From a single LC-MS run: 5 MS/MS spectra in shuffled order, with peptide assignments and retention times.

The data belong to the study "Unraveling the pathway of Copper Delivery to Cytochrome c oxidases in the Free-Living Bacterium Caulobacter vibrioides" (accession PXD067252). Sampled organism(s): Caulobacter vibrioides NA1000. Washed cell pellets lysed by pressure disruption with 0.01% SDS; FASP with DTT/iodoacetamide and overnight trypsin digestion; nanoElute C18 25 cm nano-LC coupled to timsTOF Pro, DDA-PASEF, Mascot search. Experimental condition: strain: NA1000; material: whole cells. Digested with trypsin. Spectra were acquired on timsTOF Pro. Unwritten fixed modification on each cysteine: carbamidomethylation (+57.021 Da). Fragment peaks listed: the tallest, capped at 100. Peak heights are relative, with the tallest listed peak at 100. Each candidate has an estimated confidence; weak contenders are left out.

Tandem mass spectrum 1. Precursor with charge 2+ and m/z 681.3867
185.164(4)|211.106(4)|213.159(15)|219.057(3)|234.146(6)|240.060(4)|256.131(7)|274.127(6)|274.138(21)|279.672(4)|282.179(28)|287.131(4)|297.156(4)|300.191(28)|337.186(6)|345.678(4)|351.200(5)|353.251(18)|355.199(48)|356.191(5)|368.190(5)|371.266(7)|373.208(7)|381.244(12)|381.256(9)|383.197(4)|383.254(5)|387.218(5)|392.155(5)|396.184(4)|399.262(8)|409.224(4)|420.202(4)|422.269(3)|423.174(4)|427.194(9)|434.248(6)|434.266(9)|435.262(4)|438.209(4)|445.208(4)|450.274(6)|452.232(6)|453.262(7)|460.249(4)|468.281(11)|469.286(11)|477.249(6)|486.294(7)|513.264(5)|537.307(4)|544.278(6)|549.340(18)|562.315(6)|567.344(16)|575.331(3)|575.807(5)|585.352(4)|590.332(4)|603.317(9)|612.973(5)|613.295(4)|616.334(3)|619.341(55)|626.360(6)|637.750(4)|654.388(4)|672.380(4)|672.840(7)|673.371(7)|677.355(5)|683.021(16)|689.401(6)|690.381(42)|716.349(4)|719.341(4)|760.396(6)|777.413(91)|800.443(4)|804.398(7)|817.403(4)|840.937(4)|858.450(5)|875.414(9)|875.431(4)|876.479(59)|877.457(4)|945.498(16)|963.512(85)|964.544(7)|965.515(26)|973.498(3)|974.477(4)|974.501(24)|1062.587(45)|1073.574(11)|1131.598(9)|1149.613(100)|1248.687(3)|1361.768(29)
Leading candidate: IVSVSVSAGQTVSK, probability 0.99
Peaks accounted for: 185.164 a2+, 213.159 b2+, 234.146 y2+, 256.131 internal SVS-H2O, 274.138 internal SVS, 282.179 b3-H2O+, 300.191 b3+, 371.266 a4+, 373.208 internal VSVS, 381.244 b4-H2O+, 399.262 b4+, 434.266 y4+, 468.281 b5-H2O+, 486.294 b5+, 562.315 y5+, 567.344 b6-H2O+, 585.352 b6+, 616.334 y13-NH3++, 619.341 y6+, 654.388 b7-H2O+, 672.380 b7+, 690.381 y7+, 760.396 y8-NH3+, 777.413 y8+, 800.443 b9+, 876.479 y9+, 945.498 y10-H2O+, 963.512 y10+, 1062.587 y11+, 1131.598 y12-H2O+, 1149.613 y12+, 1248.687 y13+, 1361.768 p+
Retention time: 27.2 min

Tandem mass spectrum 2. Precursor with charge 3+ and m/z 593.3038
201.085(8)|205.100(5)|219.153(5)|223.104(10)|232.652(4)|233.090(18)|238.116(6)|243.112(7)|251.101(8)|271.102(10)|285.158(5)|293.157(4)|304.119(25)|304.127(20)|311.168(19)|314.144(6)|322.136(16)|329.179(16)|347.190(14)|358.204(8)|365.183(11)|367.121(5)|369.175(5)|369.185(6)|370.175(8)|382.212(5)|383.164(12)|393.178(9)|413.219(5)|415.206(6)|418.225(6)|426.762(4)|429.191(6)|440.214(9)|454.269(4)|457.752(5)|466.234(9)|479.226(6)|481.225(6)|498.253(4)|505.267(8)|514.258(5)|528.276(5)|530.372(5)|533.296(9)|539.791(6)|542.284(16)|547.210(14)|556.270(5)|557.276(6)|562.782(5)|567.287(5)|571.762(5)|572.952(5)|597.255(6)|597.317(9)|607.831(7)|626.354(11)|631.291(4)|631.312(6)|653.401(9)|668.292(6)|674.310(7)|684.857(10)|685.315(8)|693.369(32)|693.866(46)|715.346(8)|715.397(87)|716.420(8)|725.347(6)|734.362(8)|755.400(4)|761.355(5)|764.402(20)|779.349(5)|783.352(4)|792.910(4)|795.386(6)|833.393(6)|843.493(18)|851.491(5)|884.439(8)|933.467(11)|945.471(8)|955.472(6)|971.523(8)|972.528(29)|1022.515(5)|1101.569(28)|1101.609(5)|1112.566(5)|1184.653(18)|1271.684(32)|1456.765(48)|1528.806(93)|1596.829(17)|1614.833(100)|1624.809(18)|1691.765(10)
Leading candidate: YSAANGIEEKPISAEAK, probability 0.99
Peaks accounted for: 201.085 internal AE, 223.104 a2+, 233.090 b2-H2O+, 251.101 b2+, 304.127 b3-H2O+, 314.144 internal AANG, 322.136 b3+, 329.179 y3-H2O+, 347.190 y3+, 358.204 y7++, 365.183 a4+, 393.178 b4+, 418.225 y4+, 498.253 internal PISAE, 505.267 y5+, 542.284 y10-H2O++, 547.210 b6-NH3+, 607.831 y11++, 684.857 y13-NH3++, 693.369 y13++, 693.866 y13++ isotope, 715.397 y7+, 755.400 y15-H2O++, 764.402 y15++, 843.493 y8+, 972.528 y9+, 1101.569 y10+, 1271.684 y12+, 1456.765 y14+, 1596.829 y16-H2O+, 1614.833 y16+
Retention time: 23.6 min

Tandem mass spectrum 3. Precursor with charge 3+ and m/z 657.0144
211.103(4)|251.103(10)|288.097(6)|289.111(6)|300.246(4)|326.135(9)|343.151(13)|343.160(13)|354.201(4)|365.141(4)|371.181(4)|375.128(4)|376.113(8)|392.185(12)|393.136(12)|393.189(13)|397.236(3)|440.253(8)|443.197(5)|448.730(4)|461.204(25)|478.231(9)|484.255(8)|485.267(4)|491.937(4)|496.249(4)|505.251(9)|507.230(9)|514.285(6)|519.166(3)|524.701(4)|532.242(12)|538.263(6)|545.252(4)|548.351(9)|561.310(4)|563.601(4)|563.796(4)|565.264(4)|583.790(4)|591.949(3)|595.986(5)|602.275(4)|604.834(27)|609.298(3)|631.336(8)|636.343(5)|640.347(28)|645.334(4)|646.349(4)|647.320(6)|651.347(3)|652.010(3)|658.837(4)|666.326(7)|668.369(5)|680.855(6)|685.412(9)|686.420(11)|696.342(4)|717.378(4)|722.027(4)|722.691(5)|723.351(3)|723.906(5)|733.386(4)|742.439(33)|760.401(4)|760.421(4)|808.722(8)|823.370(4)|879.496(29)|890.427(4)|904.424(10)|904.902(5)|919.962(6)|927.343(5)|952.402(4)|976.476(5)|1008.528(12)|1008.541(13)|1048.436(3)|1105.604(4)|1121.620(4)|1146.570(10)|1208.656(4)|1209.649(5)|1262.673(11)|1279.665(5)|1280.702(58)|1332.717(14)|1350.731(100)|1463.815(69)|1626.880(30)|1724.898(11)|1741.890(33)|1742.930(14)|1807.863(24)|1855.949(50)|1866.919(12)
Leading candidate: LNDYLAASLEHGHFLLR, probability 0.99
Peaks accounted for: 326.135 b3-NH3+, 343.160 b3+, 392.185 internal DYL, 440.253 y7++, 548.351 y4+, 561.310 y9++, 602.275 b5-NH3+, 604.834 y10++, 631.336 y11-H2O++, 640.347 y11++, 651.347 p-NH3+++, 685.412 y5+, 723.906 y13-NH3++, 742.439 y6+, 879.496 y7+, 919.962 y16-NH3++, 1008.541 y8+, 1121.620 y9+, 1208.656 y10+, 1209.649 y10+ isotope, 1262.673 y11-NH3+, 1332.717 y12-H2O+, 1350.731 y12+, 1463.815 y13+, 1626.880 y14+, 1724.898 y15-NH3+, 1741.890 y15+, 1855.949 y16+
Retention time: 40.5 min

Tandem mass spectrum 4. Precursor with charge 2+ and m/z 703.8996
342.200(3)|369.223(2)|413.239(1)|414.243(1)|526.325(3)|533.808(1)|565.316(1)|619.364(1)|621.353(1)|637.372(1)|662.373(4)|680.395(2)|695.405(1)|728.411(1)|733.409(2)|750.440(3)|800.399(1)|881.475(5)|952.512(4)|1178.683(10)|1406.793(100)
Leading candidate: LDLIAMAPGRPPR, probability 0.99
Peaks accounted for: 342.200 b3+, 369.223 y3+, 413.239 internal DLIA, 526.325 b5+, 565.316 y5-NH3+, 662.373 y6-NH3+, 728.411 b7+, 733.409 y7-NH3+, 750.440 y7+, 881.475 y8+, 952.512 y9+, 1178.683 y11+, 1406.793 p+
Retention time: 35.9 min

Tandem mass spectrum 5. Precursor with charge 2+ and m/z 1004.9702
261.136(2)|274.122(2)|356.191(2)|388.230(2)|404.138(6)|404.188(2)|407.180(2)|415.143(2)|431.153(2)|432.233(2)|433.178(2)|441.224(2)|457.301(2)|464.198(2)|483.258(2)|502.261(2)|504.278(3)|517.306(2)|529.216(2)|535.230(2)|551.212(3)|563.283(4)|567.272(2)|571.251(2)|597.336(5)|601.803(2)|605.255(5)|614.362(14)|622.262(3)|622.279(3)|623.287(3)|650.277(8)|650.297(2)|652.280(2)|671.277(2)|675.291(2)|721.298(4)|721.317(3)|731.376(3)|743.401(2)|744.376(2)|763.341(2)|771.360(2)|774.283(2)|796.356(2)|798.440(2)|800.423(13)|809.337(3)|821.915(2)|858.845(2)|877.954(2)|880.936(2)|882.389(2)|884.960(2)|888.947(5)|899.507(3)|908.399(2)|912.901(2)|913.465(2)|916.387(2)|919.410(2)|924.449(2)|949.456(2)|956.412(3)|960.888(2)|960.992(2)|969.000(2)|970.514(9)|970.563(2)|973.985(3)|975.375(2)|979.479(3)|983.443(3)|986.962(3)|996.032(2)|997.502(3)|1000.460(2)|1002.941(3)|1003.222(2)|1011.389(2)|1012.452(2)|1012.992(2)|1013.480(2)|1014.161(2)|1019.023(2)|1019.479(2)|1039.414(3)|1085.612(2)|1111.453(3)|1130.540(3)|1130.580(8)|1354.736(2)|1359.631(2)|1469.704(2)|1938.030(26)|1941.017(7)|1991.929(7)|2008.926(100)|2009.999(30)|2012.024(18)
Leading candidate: WGCFVASACAVGEPQTLR, probability 0.99
Peaks accounted for: 404.138 b3+, 517.306 y4+, 551.212 b4+, 597.336 y5-NH3+, 614.362 y5+, 622.279 a5+, 650.277 b5+, 721.317 b6+, 743.401 y6+, 800.423 y7+, 899.507 y8+, 970.514 y9+, 1039.414 b9+, 1130.580 y10+, 2008.926 p+
Retention time: 37.7 min